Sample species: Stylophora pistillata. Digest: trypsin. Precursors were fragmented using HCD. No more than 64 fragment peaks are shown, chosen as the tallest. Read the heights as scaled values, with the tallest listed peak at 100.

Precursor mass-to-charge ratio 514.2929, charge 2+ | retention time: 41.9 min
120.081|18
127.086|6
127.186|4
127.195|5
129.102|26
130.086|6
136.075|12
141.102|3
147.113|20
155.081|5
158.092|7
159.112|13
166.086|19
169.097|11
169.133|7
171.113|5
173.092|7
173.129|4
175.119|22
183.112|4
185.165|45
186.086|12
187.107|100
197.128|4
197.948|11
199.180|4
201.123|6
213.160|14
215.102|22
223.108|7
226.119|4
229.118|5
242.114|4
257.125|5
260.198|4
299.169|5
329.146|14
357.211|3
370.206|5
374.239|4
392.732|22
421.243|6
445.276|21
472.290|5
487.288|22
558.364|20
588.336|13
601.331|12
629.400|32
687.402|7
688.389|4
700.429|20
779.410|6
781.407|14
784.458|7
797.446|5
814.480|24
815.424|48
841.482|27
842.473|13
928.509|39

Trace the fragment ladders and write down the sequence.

Precursor (2+) at m/z 514.2929: neutral mass 1026.571 Da.

y-ion ladder, read starting at the C-terminus, from H2O plus a proton (19.018):
y1 147.113: +128.095 = K
y2 260.198: +113.085 = L/I
y(n) 588.336: +328.138 = a gap, not read here
y(n) 687.402: +99.066 = V
y(n) 784.458: +97.056 = P
y(n) 841.482: +57.024 = G
y(n) 928.509: +87.027 = S
From the final y ion to the whole peptide (MH+): 99.07 = V

So far the sequence reads VSGPV[328.138]LK, with masses in place of the unread parts. Leu and Ile weigh the same, so both are written L.

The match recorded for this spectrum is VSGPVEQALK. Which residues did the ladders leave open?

EQA weighs 328.138, for the gap of 328.138.
The whole peptide comes to 1026.571 Da, against 1026.571 measured.

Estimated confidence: 0.99
Peak assignments: b2 = 187.107 | y9 = 928.509 | y8 = 841.482 | y1-H2O = 129.102 | y7++ = 392.732 | y1 = 147.113 | int. EQA = 329.146 | a2 = 159.112 | y5 = 588.336 | b2-H2O = 169.097 | y7 = 784.458 | y6 = 687.402 | y1-NH3 = 130.086 | y8++ = 421.243 | b3-H2O = 226.119 | int. SGP = 242.114 | y2 = 260.198